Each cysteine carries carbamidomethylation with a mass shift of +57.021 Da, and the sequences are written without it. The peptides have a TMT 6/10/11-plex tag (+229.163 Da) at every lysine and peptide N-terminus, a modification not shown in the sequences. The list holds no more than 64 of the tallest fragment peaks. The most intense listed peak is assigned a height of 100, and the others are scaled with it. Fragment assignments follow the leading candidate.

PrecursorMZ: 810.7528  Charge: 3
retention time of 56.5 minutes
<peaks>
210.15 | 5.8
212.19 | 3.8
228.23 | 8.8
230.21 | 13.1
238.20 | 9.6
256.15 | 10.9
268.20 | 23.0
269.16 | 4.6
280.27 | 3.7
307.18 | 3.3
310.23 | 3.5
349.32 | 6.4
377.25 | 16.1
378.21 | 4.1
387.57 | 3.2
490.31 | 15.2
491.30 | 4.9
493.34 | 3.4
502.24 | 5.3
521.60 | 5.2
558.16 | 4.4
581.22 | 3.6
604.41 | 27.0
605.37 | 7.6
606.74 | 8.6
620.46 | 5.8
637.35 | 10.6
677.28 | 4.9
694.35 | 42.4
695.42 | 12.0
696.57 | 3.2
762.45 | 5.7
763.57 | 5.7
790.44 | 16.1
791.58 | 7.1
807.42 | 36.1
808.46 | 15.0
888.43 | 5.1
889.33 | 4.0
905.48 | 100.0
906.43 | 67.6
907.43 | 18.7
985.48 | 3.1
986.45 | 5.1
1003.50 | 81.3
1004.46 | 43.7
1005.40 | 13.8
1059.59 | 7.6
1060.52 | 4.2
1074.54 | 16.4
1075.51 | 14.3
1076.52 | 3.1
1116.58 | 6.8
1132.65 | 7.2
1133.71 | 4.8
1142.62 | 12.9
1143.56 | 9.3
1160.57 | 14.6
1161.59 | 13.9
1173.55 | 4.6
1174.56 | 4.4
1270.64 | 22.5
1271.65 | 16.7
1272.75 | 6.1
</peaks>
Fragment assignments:
* 228.23 = y2-H2O
* 349.32 = a1
* 377.25 = b1
* 378.21 = b1 M+1
* 490.31 = b2
* 491.30 = b2 M+1
* 502.24 = y10^2
* 604.41 = b3
* 605.37 = b3 M+1
* 637.35 = y6
* 694.35 = y7
* 695.42 = y7 M+1
* 762.45 = a4
* 790.44 = b4
* 791.58 = b4 M+1
* 807.42 = y8
* 808.46 = y8 M+1
* 905.48 = b5
* 906.43 = y9
* 907.43 = y9 M+1
* 986.45 = y10-NH3
* 1003.50 = y10
* 1004.46 = y10 M+1
* 1059.59 = b7
* 1060.52 = b7 M+1
* 1074.54 = y11
* 1132.65 = a8
* 1142.62 = b8-H2O
* 1160.57 = b8
* 1173.55 = y12
* 1270.64 = y13
* 1271.65 = y13 M+1
Candidate: FLNWDPGTPVAPVIGGSSCAR, almost certain, 99%
Molecular formula: C106[13C]4H169N28[15N]O31S | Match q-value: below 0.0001 | Source protein: Lymphocyte antigen 75 (Ly75, Q60767) | Protein positions: 299-319 | Observed mass: 2429.237 Da

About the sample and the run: In terms of species, the sample is from Mus musculus. The enzyme used for digestion was trypsin. Recorded on Orbitrap Eclipse. MS2 resolution: low (0.5 m/z tolerance).